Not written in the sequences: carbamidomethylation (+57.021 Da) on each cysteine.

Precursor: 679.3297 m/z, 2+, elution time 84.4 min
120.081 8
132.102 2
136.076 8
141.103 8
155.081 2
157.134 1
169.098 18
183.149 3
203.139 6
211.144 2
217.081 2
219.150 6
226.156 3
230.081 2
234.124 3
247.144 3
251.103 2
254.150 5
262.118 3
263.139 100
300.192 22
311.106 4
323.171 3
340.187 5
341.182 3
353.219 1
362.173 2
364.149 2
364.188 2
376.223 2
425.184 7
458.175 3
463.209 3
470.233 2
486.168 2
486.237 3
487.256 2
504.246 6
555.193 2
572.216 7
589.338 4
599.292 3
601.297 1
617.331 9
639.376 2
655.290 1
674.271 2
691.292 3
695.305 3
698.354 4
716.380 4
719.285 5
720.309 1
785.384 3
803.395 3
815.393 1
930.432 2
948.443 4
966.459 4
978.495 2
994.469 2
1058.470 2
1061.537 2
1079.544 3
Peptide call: NFYM[+15.9949]FPIEPAI [99%]
Modifications: oxidation on M4 | Monoisotopic mass: 1356.6424 Da | Explained intensity: 27% | From protein: Gylcosyl hydrolase 115 C-terminal domain-containing protein (PBR_1604, D8DVJ8) | Protein positions: 825-835 | Measured neutral mass: 1356.645 Da | Order not shown by the fragments: N1-F2, P6-E8
Fragment matches:
120.081 → imm F
132.102 → y1
136.076 → imm Y
203.139 → y2
234.124 → a2
262.118 → b2
300.192 → y3
340.187 → int. PIE
425.184 → b3
458.175 → int. FYM[+15.9949]
487.256 → int. FPIE
555.193 → b4-NH3
572.216 → b4
639.376 → y6
655.290 → b5-CH4SO
691.292 → a5
719.285 → b5
994.469 → b8-CH4SO
1058.470 → b8

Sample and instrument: This sample is of Segatella baroniae B14 origin. Prevotella bryantii B14 was grown anaerobically with or without monensin (ethanol vehicle control) and sampled over 72 h for label-free proteomics. The design compares monensin-treated and control cultures across time points, with triplicate cultures. The digesting enzyme was trypsin. Spectra were recorded on Q Exactive HF using HCD fragmentation.